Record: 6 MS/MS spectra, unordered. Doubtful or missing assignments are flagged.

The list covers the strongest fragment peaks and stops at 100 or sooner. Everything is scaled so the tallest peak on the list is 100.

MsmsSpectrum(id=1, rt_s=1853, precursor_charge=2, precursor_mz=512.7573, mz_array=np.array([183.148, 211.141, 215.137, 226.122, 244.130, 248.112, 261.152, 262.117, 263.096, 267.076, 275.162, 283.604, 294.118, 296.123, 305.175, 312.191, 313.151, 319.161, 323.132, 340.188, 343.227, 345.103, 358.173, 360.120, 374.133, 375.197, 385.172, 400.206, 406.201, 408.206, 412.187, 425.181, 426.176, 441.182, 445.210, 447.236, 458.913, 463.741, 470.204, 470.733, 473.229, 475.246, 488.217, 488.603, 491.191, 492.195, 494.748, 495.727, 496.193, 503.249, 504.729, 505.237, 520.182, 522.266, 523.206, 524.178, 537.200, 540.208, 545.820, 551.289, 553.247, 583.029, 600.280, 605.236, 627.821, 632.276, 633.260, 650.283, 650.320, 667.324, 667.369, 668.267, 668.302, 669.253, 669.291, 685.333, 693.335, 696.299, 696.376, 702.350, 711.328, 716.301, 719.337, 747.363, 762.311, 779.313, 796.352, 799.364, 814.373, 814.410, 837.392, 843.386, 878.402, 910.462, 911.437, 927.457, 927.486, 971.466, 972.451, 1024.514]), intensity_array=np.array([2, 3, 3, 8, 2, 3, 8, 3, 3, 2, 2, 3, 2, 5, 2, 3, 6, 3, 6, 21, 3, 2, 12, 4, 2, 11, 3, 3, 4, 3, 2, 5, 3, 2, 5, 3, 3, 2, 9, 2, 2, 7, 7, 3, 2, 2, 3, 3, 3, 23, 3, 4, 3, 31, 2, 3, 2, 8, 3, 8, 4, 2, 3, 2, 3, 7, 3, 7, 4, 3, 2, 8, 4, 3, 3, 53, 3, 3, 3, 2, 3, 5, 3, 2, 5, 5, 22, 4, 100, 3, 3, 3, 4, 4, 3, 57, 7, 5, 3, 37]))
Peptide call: PIEYFNNK
Conf.: 0.99
Fragment matches: 261.152 = y2, 375.197 = y3, 522.266 = y4, 685.333 = y5, 814.373 = y6, 927.457 = y7, 211.141 = b2, 340.188 = b3, 503.249 = b4, 650.320 = b5, 878.402 = b7, 244.130 = y2-NH3, 358.173 = y3-NH3, 505.237 = y4-NH3, 668.302 = y5-NH3, 796.352 = y6-H2O, 183.148 = a2, 312.191 = a3, 1024.514 = precursor, 262.117 = int(FN), 425.181 = int(YFN)

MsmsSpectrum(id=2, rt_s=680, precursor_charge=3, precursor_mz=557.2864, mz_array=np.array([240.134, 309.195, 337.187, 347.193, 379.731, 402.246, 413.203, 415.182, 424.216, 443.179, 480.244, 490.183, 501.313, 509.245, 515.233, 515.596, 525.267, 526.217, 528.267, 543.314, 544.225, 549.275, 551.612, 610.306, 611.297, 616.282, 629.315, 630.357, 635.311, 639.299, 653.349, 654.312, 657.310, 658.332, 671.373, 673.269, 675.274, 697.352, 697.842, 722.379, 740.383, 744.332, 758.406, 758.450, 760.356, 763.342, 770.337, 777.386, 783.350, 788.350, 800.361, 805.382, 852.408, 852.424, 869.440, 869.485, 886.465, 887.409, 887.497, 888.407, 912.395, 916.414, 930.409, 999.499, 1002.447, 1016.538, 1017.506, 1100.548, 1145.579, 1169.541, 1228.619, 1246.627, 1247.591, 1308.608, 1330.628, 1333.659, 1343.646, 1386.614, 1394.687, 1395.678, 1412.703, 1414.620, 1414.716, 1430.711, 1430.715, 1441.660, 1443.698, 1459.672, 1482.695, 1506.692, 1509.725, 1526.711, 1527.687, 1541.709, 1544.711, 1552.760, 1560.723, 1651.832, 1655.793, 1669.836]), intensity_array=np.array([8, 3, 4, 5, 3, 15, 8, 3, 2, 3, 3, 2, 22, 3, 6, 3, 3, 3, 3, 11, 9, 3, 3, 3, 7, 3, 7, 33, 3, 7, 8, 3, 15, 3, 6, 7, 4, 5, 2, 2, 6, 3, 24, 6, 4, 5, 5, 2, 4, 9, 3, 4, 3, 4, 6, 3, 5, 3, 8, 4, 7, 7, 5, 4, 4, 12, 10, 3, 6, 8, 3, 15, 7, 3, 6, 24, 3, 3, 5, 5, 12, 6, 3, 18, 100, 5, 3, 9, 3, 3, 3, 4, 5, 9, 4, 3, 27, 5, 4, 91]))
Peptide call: (pyro)-EKPSTEEEKEVGGLR
Conf.: 0.70
Fragment matches: 402.246 = y4, 501.313 = y5, 630.357 = y6, 758.450 = y7, 379.731 = y7^2, 887.497 = y8, 1016.538 = y9, 1145.579 = y10, 1246.627 = y11, 1333.659 = y12, 1430.711 = y13, 240.134 = b2, 337.187 = b3, 424.216 = b4, 525.267 = b5, 654.312 = b6, 783.350 = b7, 912.395 = b8, 1169.541 = b10, 869.485 = y8-H2O, 1228.619 = y11-H2O, 658.332 = y12-H2O^2, 1412.703 = y13-H2O, 309.195 = a3, 551.612 = precursor-NH3^3, 1669.836 = precursor, 415.182 = int(PSTE), 544.225 = int(PSTEE), 673.269 = int(PSTEEE)

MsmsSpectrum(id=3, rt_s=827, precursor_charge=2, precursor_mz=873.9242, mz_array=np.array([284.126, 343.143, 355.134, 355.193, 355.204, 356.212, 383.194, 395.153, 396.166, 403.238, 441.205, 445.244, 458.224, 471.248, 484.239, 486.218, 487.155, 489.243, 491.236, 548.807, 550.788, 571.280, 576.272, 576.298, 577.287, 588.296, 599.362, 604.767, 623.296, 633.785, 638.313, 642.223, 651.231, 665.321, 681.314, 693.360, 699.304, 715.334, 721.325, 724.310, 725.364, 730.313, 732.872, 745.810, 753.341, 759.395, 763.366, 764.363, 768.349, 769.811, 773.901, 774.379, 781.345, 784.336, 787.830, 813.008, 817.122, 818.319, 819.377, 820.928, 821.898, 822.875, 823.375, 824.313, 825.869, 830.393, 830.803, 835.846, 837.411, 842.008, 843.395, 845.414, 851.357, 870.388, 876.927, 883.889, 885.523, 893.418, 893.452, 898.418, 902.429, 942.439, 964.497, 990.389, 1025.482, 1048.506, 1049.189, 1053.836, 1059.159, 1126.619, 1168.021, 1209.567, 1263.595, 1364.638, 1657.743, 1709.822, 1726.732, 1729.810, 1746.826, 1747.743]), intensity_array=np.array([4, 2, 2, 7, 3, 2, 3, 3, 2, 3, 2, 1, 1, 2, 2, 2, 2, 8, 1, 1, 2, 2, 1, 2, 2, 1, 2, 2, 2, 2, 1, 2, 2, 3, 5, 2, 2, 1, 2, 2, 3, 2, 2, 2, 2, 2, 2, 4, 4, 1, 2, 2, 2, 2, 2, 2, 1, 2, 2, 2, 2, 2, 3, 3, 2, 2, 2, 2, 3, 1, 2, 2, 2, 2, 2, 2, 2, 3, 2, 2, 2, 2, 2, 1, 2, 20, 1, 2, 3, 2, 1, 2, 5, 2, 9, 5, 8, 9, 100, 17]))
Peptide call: GPEVTSQGVQTSSPAC(pam)K
Conf.: 0.65
Fragment matches: 489.243 = y4, 576.272 = y5, 764.363 = y7, 1048.506 = y10, 1263.595 = y12, 1364.638 = y13, 845.414 = y16^2, 284.126 = b3, 383.194 = b4, 484.239 = b5, 571.280 = b6, 623.296 = y12-H2O^2, 681.314 = b7-H2O, 837.411 = b9-H2O, 1746.826 = precursor

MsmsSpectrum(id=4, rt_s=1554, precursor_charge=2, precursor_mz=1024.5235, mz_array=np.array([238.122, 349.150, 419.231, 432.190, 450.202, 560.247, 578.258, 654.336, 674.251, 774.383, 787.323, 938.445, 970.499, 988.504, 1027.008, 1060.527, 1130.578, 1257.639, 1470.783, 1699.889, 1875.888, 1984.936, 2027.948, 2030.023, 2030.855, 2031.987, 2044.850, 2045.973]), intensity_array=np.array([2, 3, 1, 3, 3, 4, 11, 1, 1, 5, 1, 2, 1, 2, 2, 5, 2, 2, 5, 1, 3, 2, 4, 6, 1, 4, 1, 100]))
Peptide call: (cam)-YQTQPVTLGEVEQVQSGK
Conf.: 0.40
Fragment matches: 419.231 = y4, 1060.527 = y10, 1470.783 = y14, 1699.889 = y16, 349.150 = b2, 450.202 = b3, 578.258 = b4, 774.383 = b6, 988.504 = b8, 1257.639 = y12-NH3, 432.190 = b3-H2O, 560.247 = b4-H2O, 970.499 = b8-H2O

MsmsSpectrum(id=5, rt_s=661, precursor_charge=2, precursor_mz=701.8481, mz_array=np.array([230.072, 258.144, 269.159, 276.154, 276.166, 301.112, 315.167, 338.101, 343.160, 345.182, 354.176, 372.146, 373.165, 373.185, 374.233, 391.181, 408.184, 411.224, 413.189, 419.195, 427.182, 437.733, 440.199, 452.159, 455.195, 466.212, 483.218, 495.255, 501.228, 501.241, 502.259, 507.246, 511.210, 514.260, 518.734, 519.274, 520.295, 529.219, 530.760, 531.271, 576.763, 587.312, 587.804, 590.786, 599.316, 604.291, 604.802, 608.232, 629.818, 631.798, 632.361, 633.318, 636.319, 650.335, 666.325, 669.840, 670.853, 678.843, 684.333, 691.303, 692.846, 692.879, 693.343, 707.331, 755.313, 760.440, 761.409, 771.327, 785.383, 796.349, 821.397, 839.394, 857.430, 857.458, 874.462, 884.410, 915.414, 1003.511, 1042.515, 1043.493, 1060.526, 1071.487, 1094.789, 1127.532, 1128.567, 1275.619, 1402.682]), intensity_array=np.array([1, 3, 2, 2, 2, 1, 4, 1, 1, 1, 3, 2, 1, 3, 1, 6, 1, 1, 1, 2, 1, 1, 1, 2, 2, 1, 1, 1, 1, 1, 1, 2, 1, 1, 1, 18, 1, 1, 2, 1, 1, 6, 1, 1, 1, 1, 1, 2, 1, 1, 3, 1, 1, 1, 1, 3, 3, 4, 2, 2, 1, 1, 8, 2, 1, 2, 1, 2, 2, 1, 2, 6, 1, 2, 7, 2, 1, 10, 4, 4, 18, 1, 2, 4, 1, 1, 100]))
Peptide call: (fo)-GGSLGENQIKDEK
Conf.: 0.60
Other contenders: GGS(fo)LGENQIKDEK (confidence 0.25)
Protein's organism: Mus musculus
Fragment matches under the best match: 276.154 = y2, 391.181 = y3, 519.274 = y4, 632.361 = y5, 874.462 = y7, 437.733 = y7^2, 1003.511 = y8, 502.259 = y8^2, 1060.526 = y9, 530.760 = y9^2, 587.312 = y10^2, 343.160 = b4, 529.219 = b6, 771.327 = b8, 884.410 = b9, 1127.532 = b11, 258.144 = y2-H2O, 373.165 = y3-H2O, 857.430 = y7-NH3, 1042.515 = y9-H2O, 1043.493 = y9-NH3, 650.335 = y12-H2O^2, 511.210 = b6-H2O, 315.167 = a4, 501.228 = a6, 692.846 = precursor-H2O^2, 693.343 = precursor-NH3^2, 1402.682 = precursor, 301.112 = int(GEN)

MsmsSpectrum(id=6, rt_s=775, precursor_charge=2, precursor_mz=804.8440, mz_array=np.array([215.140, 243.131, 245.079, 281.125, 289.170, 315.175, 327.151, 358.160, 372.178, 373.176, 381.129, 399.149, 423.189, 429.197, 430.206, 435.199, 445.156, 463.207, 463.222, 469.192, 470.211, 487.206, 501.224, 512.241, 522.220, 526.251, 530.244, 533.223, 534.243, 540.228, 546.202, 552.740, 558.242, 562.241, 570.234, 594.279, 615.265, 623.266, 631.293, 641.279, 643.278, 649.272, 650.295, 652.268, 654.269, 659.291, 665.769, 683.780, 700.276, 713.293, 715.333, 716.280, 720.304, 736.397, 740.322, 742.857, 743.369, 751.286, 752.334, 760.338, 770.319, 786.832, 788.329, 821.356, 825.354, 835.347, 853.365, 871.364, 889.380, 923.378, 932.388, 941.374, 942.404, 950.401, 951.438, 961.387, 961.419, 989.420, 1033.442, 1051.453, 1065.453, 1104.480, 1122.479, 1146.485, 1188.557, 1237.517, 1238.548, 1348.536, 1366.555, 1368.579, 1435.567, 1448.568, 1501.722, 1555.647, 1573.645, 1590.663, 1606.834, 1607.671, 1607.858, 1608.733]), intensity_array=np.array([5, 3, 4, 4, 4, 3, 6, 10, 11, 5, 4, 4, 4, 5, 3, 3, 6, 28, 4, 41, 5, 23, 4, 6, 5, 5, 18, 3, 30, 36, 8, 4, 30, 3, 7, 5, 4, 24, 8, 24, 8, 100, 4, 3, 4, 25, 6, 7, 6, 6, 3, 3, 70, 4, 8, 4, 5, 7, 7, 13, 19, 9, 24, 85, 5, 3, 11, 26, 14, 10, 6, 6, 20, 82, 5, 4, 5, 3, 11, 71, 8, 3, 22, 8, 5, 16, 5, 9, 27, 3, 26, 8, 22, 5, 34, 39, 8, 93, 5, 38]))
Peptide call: ELDEATESNEAM(cam)GR
Conf.: 0.50
Other contenders: ELDEATESNE(cam)AMGR (confidence 0.25)
Fragment matches under the best match: 821.356 = y7, 950.401 = y8, 1051.453 = y9, 1122.479 = y10, 1366.555 = y12, 683.780 = y12^2, 740.322 = y13^2, 243.131 = b2, 358.160 = b3, 487.206 = b4, 558.242 = b5, 659.291 = b6, 788.329 = b7, 989.420 = b9, 932.388 = y8-H2O, 1033.442 = y9-H2O, 1104.480 = y10-H2O, 552.740 = y10-H2O^2, 1348.536 = y12-H2O, 469.192 = b4-H2O, 540.228 = b5-H2O, 641.279 = b6-H2O, 770.319 = b7-H2O, 215.140 = a2, 530.244 = a5, 631.293 = a6, 760.338 = a7, 429.197 = int(LDEA)

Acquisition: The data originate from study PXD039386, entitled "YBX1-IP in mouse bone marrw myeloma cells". Organism of origin: Mus musculus. Recorded for this sample: material: bone marrow myeloma cells; treatment: immunoprecipitation with anti-YBX1 antibody; extract: YBX1 immunoprecipitate, in-gel trypsin digest. The digestion used trypsin. The instrument in this experiment was Q Exactive HF; ions were fragmented by CID.